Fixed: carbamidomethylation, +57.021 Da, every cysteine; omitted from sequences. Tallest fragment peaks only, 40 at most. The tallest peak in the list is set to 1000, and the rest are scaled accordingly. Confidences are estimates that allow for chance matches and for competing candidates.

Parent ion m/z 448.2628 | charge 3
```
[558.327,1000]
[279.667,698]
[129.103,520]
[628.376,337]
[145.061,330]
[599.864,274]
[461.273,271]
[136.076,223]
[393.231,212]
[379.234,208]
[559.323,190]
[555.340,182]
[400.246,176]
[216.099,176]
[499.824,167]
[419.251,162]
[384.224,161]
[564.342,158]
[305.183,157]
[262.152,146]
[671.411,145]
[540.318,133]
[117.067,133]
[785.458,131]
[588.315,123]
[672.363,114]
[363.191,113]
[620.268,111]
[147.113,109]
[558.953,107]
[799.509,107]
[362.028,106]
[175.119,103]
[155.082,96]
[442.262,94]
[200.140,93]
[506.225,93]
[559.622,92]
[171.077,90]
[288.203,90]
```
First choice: SGAEAKKLPGVGTK
Confidence: 99%
Formula: C58H103N17O19; Error: +3.7 ppm; Matched intensity: 76%; Bond coverage: 10 of 13; Protein match: DNA polymerase beta (POLB, P06746); Position in protein: 55-68; Species: Homo sapiens; Observed mass: 1341.767 Da
Ions assigned: 147.113 y1, 305.183 y3, 461.273 y5, 558.327 y6, 279.667 y6(2+), 671.411 y7, 799.509 y8, 499.824 y10(2+), 564.342 y11(2+), 599.864 y12(2+), 400.246 y12(3+), 628.376 y13(2+), 419.251 y13(3+), 145.061 b2, 216.099 b3, 785.458 b8, 393.231 b8(2+), 129.103 y1-H2O, 540.318 y6-H2O, 555.340 y11-H2O(2+), 384.224 b8-H2O(2+), 117.067 a2, 442.262 p-H2O(3+), 155.082 PG internal, 200.140 AK internal

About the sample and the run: This one is from Homo sapiens. The digest was prepared with trypsin. Spectra were acquired by HCD fragmentation.